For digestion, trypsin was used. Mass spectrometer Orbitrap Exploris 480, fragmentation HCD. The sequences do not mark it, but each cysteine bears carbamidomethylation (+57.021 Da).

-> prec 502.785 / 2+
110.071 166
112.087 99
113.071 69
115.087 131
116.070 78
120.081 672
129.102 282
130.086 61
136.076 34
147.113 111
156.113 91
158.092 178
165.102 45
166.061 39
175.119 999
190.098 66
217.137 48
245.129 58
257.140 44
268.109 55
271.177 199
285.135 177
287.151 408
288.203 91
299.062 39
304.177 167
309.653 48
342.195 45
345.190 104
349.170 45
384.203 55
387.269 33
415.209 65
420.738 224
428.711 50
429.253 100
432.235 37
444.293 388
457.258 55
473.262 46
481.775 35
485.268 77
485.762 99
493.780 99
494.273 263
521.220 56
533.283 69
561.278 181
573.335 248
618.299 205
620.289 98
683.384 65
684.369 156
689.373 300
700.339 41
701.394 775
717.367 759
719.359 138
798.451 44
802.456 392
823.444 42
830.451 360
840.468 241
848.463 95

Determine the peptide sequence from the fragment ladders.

Precursor neutral mass is 1003.555 Da (m/z 502.785, charge state 2+).

From the C-terminus, the y series, with water plus one proton (19.018) as its origin:
y1 175.119: +156.101 = R
y2 288.203: +113.084 = L/I
y3 387.269: +99.066 = V
y4 444.293: +57.024 = G
y5 573.335: +129.042 = E
y6 701.394: +128.059 = Q
From the final y ion to the full peptide (MH+): 303.17 = a gap, perhaps F + R

The b-ion series, read from the N-terminus, with a start of 1.007 (one proton):
b2 304.177: +303.170 = a gap, perhaps F + R
b3 432.235: +128.058 = Q
b4 561.278: +129.043 = E
b5 618.299: +57.021 = G
b6 717.367: +99.068 = V
b7 830.451: +113.084 = L/I
(MH+ - H2O) less the final b ion: 156.10 = R

Together the steps give (303.170 Da)QEGVLR, with each open stretch written as its mass. Any L could be I.

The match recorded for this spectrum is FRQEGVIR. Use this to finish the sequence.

303.170: FR, 303.170 by calculation
Its calculated mass is 1003.556 Da, and the precursor gives 1003.555.

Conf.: near certain
Labelled peaks:
175.119: y1
701.394: y6
717.367: b6
120.081: F immonium
287.151: b2-NH3
802.456: a7
444.293: y4
830.451: b7
689.373: a6
494.273: precursor-NH3^2
573.335: y5
840.468: y7-NH3
420.738: y7-NH3^2
618.299: b5
271.177: y2-NH3
561.278: b4
158.092: y1-NH3
304.177: b2
684.369: y6-NH3
429.253: y7^2
112.087: R-NH3 immonium
493.780: precursor-H2O^2
288.203: y2
533.283: a4
683.384: y6-H2O
415.209: b3-NH3
309.653: b5^2
342.195: y6-H2O^2
700.339: b6-NH3
432.235: b3
387.269: y3
Likely co-fragmented peptide: FHVVGDSDK (2+), giving y1 147.113, b2 285.135, y3 349.170, b3 384.203, y5 521.220, y6 620.289, y7 719.359